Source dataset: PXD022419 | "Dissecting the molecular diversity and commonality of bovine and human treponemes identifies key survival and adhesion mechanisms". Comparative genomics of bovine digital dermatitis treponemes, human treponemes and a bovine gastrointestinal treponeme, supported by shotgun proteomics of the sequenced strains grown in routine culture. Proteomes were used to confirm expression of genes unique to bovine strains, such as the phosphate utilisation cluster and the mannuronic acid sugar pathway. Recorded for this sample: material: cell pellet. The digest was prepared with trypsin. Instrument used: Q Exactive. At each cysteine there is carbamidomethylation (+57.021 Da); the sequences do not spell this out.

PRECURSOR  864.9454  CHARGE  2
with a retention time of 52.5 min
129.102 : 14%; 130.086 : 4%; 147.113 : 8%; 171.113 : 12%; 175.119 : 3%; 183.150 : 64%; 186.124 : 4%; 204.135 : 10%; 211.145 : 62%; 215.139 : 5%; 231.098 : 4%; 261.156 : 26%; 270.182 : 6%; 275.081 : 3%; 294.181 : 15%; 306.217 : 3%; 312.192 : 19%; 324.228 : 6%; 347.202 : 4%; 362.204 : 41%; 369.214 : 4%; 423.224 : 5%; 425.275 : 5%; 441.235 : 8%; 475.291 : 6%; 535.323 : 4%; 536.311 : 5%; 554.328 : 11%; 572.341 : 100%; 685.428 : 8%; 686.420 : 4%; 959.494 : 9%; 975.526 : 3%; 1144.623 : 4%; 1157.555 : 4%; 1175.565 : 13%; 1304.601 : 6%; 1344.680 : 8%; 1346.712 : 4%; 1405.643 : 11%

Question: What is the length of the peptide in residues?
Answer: Its length is 16 residues.

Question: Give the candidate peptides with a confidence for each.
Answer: LPLTESENCLPLTGGK, probability 0.99

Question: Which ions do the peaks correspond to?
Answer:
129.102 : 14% [y1-H2O]; 130.086 : 4% [y1-NH3]; 147.113 : 8% [y1]; 171.113 : 12% [unassigned]; 175.119 : 3% [unassigned]; 183.150 : 64% [a2]; 186.124 : 4% [y2-H2O]; 204.135 : 10% [y2]; 211.145 : 62% [b2]; 215.139 : 5% [int(LT)]; 231.098 : 4% [int(TE)]; 261.156 : 26% [y3]; 270.182 : 6% [unassigned]; 275.081 : 3% [int(NC)]; 294.181 : 15% [int(PLT-H2O)]; 306.217 : 3% [b3-H2O]; 312.192 : 19% [int(PLT)]; 324.228 : 6% [b3]; 347.202 : 4% [unassigned]; 362.204 : 41% [y4]; 369.214 : 4% [int(PLTG)]; 423.224 : 5% [y8^2]; 425.275 : 5% [b4]; 441.235 : 8% [int(PLTE)]; 475.291 : 6% [y5]; 535.323 : 4% [unassigned]; 536.311 : 5% [b5-H2O]; 554.328 : 11% [b5]; 572.341 : 100% [y6]; 685.428 : 8% [y7]; 686.420 : 4% [unassigned]; 959.494 : 9% [y9]; 975.526 : 3% [unassigned]; 1144.623 : 4% [unassigned]; 1157.555 : 4% [b10]; 1175.565 : 13% [y11]; 1304.601 : 6% [y12]; 1344.680 : 8% [unassigned]; 1346.712 : 4% [unassigned]; 1405.643 : 11% [y13]

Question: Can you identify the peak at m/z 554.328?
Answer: The peak at m/z 554.328 comes from b5, that is, the first 5 residues (LPLTE), charge 1+.

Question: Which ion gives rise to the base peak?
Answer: The ion at m/z 572.341 is y6, corresponding to the last 6 residues (PLTGGK), charge 1+.

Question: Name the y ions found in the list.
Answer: y1, y2, y3, y4, y5, y6, y7, y8, y9, y11, y12 and y13.